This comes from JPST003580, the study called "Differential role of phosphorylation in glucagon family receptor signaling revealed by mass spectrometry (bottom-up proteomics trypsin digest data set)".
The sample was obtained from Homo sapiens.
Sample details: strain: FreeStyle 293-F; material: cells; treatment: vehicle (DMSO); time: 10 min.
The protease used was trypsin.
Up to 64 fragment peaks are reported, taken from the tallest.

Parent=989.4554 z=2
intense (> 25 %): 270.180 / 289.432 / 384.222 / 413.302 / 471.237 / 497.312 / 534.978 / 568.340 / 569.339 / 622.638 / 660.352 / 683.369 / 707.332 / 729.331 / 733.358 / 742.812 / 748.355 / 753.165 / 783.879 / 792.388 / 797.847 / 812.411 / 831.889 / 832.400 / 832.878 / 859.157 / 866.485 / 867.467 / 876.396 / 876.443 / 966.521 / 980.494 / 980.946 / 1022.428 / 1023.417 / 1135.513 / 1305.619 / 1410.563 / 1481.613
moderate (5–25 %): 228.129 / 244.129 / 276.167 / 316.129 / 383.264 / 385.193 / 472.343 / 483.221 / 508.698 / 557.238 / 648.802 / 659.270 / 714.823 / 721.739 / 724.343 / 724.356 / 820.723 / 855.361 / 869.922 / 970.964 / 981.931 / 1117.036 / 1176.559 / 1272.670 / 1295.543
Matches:
1) [+57.0215]-LVNLADC[+57.0215]LC[+57.0215]NEDLESR | more likely than not, 75%
2) none of these | less likely, 25%
Neutral mass: 1976.896 Da
Matched peaks: b(2) (270.180), b(3) (384.222), b(4) (497.312), b(5) (568.340), b(6) (683.369), y(6) (748.355), y(13)^2 (797.847), precursor-17^2 (980.946), y(8) (1022.428), y(9) (1135.513), y(10) (1295.543), y(11) (1410.563), y(12) (1481.613)